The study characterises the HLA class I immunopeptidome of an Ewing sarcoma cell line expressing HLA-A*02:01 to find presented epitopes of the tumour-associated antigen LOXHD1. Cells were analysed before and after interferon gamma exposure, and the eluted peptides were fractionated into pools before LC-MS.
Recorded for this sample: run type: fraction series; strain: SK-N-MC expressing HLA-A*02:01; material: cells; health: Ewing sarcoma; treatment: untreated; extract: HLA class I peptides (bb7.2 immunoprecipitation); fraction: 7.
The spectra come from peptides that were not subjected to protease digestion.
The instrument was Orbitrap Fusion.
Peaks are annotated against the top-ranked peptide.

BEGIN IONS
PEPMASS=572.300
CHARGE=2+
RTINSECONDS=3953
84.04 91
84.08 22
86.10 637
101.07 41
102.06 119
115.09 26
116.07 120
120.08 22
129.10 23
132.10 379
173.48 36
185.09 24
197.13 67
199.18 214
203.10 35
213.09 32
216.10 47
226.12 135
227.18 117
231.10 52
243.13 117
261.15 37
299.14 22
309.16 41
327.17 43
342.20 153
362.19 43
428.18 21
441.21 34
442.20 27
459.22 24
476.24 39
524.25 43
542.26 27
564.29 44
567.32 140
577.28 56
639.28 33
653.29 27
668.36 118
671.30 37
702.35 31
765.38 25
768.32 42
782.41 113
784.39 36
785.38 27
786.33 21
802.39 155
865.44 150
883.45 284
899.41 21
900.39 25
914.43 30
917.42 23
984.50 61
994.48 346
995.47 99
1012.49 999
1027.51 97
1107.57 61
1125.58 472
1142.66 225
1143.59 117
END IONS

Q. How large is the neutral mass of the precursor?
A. 1142.585 Da, i.e. (m/z − 1.00728) × 2.

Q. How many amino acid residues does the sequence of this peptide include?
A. Number of residues: 10.

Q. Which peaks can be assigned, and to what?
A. 84.04 is Imm-E-H2O, 86.10 is Imm-L/I, 101.07 is Imm-Q, 102.06 is Imm-E, 132.10 is y1, 185.09 is int(DP-CO), 199.18 is a2, 203.10 is int(TE-CO), 213.09 is int(DP), 216.10 is int(TN), 226.12 is int(PQ), 227.18 is b2, 231.10 is int(TE), 243.13 is y2-H2O, 261.15 is y2, 309.16 is int(PQT-H2O), 327.17 is int(PQT), 342.20 is b3, 362.19 is y3, 441.21 is int(PQTN), 442.20 is int(DPQT), 476.24 is y4, 542.26 is int(PQTNT), 567.32 is b5, 577.28 is y5, 668.36 is b6, 671.30 is int(PQTNTE), 765.38 is b7-NH3, 782.41 is b7, 784.39 is y7-H2O, 785.38 is y7-NH3, 802.39 is y7, 865.44 is b8-H2O, 883.45 is b8, 899.41 is y8-H2O, 900.39 is y8-NH3, 917.42 is y8, 984.50 is a9, 994.48 is b9-H2O, 995.47 is b9-NH3, 1012.49 is b9, 1143.59 is prec

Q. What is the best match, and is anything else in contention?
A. LLDPQTNTEI
Estimated confidence: secure, 99%

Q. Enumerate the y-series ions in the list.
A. y1, y2, y3, y4, y5, y7 and y8.